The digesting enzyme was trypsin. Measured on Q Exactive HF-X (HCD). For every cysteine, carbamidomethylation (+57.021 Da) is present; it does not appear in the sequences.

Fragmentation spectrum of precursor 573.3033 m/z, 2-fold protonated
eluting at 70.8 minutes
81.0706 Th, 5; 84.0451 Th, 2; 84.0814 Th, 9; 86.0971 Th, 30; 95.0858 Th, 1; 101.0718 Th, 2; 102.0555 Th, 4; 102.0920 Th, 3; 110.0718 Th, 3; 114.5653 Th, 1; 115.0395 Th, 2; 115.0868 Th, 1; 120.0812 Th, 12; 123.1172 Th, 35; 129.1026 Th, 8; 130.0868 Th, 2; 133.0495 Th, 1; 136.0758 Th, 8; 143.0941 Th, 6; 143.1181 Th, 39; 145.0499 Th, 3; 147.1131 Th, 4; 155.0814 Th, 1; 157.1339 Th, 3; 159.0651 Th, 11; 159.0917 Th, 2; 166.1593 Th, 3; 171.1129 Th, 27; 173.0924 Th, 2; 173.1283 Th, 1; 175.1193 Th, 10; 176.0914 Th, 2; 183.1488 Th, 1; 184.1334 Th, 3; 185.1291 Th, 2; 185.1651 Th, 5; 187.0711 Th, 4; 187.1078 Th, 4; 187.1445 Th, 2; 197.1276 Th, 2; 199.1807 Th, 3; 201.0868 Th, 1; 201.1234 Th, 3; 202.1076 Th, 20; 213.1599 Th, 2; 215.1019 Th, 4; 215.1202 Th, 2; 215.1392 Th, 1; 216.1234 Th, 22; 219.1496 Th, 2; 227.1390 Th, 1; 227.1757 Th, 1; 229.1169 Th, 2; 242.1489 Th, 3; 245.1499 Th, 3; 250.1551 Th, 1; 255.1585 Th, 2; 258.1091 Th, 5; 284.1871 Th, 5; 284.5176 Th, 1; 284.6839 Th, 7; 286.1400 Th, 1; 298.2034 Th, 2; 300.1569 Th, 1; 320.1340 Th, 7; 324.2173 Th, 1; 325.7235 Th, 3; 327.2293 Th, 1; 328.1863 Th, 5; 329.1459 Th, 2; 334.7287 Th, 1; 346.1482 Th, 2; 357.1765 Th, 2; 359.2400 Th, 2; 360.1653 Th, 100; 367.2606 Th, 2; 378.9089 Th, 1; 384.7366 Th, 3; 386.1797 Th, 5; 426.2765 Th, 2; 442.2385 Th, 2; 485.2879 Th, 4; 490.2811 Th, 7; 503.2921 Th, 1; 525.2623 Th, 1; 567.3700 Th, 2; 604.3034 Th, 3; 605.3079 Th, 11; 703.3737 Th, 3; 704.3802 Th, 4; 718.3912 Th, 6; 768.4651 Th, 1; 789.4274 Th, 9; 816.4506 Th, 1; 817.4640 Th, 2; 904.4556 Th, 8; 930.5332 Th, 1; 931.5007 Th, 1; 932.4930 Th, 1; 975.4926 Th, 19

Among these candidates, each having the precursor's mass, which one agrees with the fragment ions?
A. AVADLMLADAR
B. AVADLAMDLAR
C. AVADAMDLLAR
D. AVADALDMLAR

(D)

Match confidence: almost certain, 99%
Peak identities: 86.10 -> L/I immonium, 143.12 -> a2, 171.11 -> b2, 175.12 -> y1, 242.15 -> b3, 258.11 -> internal-ADA, 286.14 -> internal-VAD, 300.16 -> internal-DAL, 357.18 -> b4, 359.24 -> y3, 490.28 -> y4, 605.31 -> y5, 718.39 -> y6, 789.43 -> y7, 904.46 -> y8, 975.49 -> y9